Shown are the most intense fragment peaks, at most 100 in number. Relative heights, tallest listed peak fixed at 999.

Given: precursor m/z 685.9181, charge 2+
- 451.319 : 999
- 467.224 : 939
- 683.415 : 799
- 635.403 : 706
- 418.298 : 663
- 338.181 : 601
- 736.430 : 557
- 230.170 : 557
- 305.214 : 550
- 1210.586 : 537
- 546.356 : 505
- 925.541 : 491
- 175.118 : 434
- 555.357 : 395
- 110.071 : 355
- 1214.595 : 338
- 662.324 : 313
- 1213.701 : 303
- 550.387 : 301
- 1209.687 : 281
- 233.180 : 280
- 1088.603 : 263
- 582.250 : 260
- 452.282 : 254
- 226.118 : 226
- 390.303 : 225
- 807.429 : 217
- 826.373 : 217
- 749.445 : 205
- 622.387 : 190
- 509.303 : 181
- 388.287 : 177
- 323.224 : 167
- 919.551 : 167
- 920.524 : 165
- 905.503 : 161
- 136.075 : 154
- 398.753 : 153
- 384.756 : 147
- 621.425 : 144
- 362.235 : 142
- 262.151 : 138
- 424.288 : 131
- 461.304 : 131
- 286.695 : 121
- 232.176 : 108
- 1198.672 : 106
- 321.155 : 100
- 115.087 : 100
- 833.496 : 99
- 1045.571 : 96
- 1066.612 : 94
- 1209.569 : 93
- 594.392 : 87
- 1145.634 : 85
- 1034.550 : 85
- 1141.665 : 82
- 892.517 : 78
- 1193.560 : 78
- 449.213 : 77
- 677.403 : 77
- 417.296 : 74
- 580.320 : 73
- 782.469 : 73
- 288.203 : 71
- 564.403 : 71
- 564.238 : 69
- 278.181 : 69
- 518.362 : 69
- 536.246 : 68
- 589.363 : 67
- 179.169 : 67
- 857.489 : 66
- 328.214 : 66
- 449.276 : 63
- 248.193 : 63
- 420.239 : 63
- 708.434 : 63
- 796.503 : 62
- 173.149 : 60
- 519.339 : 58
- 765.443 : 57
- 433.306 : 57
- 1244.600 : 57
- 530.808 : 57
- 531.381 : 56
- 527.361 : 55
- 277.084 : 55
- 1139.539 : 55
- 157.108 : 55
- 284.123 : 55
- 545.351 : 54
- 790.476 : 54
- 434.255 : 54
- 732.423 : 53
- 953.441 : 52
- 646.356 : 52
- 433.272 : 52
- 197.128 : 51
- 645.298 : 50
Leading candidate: (+304.21)-FGLNPSK(+304.21) - firm, 99%
Precursor mass error: +0.1 ppm; Cleavages seen: 5 of 6; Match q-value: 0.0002; Protein's organism: Mus musculus; Order not fixed by the main ion series: P5-S6
Fragment ions: [(451.319, "y1"), (635.403, "y3"), (749.445, "y4"), (919.551, "y6"), (452.282, "b1"), (509.303, "b2"), (622.387, "b3"), (736.430, "b4"), (433.306, "y1-H2O"), (732.423, "y4-NH3"), (424.288, "a1"), (594.392, "a3"), (708.434, "a4"), (677.403, "p-NH3++"), (305.214, "intact tag")]

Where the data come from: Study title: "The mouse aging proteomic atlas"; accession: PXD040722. Source organism: Mus musculus. Sample conditions: strain: C57BL/6J; genotype: wild type; mixed in run: ages 6, 15, 24 and 30 months. Proteolysis: trypsin. Recorded on Orbitrap Fusion Lumos.